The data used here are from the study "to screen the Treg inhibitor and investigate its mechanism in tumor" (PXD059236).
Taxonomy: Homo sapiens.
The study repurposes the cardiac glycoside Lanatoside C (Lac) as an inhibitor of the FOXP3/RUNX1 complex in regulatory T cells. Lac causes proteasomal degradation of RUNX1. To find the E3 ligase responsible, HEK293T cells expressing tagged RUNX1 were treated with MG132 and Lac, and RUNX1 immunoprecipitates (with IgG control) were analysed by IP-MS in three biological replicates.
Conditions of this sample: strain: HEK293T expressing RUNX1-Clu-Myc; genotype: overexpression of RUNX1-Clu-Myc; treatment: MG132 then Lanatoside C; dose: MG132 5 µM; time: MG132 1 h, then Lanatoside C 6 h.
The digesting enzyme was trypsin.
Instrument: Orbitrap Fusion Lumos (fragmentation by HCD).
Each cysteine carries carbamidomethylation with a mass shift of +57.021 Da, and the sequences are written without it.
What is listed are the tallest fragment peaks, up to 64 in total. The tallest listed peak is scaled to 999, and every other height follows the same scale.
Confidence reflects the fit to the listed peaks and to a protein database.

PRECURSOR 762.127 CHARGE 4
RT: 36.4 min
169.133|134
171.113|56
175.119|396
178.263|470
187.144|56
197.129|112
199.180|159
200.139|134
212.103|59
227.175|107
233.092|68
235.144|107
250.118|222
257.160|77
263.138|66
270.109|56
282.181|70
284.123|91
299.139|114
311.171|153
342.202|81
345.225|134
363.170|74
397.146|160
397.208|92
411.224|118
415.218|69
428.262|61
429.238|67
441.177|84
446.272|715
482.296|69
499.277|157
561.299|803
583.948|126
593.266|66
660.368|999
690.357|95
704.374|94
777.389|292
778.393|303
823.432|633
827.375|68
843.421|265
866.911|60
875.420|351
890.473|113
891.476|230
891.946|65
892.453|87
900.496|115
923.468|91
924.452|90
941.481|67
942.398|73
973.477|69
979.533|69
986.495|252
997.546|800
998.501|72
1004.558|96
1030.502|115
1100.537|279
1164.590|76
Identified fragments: 175.119: y1+, 345.225: y3+, 446.272: y4+, 561.299: y5+, 660.368: y6+, 823.432: y7+, 986.495: y8+, 1100.537: y9+, 200.139: b2+, 923.468: b8+, 875.420: b16++, 583.948: b16+++, 973.477: b18++, 1030.502: b19++, 257.160: y2-NH3+, 428.262: y4-H2O+, 866.911: b16-NH3++, 169.133: PV-CO internal, 171.113: GL internal, 197.129: PV internal, 235.144: YV-CO internal, 263.138: YV internal, 270.109: GDP internal, 311.171: PVN internal, 363.170: KSM[Oxidation] internal, 397.146: HSGD internal, 441.177: NYY internal
Assignment: AKSM[Oxidation]KFVDGLM[Oxidation]IHSGDPVNYYVDTAVR (high, 90%)
Mods: oxidation on M4 and oxidation on M11
Explained intensity: 55%
Bond coverage: 11 of 26
Protein match: Small ribosomal subunit protein uS3 (RPS3, P23396)
Precursor neutral mass: 3044.479 Da
Residues the ladder does not order: A1-K2, S3-D8, G9-D16, P17-V18, A25-V26